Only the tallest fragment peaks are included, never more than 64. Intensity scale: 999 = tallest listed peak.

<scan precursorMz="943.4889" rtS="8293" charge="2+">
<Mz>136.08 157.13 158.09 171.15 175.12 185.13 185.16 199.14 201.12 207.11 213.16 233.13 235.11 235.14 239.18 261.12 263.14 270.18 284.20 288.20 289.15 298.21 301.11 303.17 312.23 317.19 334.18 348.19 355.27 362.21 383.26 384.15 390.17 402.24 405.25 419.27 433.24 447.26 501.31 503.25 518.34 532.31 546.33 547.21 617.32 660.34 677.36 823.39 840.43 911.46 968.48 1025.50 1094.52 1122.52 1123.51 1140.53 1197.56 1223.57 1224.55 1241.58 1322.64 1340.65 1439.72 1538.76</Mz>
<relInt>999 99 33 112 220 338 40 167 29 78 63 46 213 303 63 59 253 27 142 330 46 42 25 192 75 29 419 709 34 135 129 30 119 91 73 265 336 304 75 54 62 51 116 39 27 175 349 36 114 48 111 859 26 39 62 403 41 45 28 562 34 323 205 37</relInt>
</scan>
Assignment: IAYVVVTN[Deamidated]GGAYPYELR [firm, 99%]
Formula: C88H132N20O26 | Mass error: +0.6 ppm | Explained intensity: 87% | Protein's organism: Proteus mirabilis | Precursor neutral mass: 1884.963 Da | Order taken from the database: I1-A2, P13-E15
Annotation:
m/z 136.08: imm. Y
m/z 1025.50: y9
m/z 348.19: b3
m/z 1241.58: y11
m/z 334.18: internal-AYV
m/z 1140.53: y10
m/z 677.36: y5
m/z 185.13: b2
m/z 433.24: internal-AYVV
m/z 288.20: y2
m/z 1340.65: y12
m/z 447.26: b4
m/z 235.14: internal-YV-28
m/z 419.27: a4
m/z 263.14: internal-YV
m/z 175.12: y1
m/z 235.11: internal-AY
m/z 1439.72: y13
m/z 660.34: y5-17
m/z 199.14: internal-VV
m/z 362.21: internal-YVV
m/z 390.17: internal-PYE
m/z 546.33: b5
m/z 840.43: y6
m/z 171.15: internal-VV-28
m/z 968.48: y8
m/z 157.13: a2
m/z 207.11: internal-AY-28
m/z 518.34: a5
m/z 1123.51: y10-17
m/z 261.12: internal-YP
m/z 503.25: internal-PYEL
m/z 911.46: y7
m/z 233.13: internal-YP-28
m/z 1223.57: y11-18
m/z 298.21: internal-VVV
m/z 1122.52: y10-18
m/z 823.39: y6-17
m/z 1322.64: y12-18
m/z 158.09: y1-17
m/z 201.12: internal-VT
m/z 1224.55: y11-17
m/z 301.11: internal-N[Deamidated]GGA

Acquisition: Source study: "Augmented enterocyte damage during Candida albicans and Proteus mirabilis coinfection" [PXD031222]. The study's record names Candida albicans and Proteus mirabilis HI4320. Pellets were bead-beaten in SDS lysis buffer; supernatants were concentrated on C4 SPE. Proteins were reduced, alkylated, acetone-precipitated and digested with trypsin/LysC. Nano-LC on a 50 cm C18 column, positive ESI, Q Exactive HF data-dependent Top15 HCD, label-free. Conditions of this sample: strain: HI4320; medium: KBM cell culture medium; treatment: none (unconditioned medium); time: 5 h. Digestion enzyme: trypsin. MS/MS acquired on Q Exactive HF.